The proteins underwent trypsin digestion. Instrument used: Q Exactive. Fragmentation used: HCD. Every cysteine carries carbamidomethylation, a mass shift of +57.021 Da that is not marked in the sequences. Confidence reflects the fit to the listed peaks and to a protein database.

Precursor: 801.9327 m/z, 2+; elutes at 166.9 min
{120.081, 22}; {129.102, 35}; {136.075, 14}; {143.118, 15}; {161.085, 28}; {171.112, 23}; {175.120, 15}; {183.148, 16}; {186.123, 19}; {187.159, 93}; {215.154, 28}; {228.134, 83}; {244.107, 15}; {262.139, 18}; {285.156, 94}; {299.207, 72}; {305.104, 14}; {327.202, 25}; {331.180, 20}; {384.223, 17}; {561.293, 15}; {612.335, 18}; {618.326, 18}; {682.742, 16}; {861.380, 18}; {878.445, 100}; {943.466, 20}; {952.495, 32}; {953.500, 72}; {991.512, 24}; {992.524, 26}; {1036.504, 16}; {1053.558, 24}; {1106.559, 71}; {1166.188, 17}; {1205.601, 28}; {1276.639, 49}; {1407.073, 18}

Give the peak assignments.
262.139 (y2), 561.293 (y4), 618.326 (y5), 878.445 (y7), 991.512 (y8), 1106.559 (y9), 1205.601 (y10), 1276.639 (y11), 171.112 (b2), 228.134 (b3), 327.202 (b4), 612.335 (b7), 129.102 (y1-H2O), 143.118 (a2), 299.207 (a4), 244.107 (int GW), 285.156 (int GGVA), 136.075 (immonium Y), 992.524 (y8 isotope)

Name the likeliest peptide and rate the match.
1. IGGVAVDLPYGWIDK | firm

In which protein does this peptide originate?
NAD(P)H-quinone oxidoreductase subunit H, chloroplastic (ndhH, Q6YXP7), residues 158 to 172.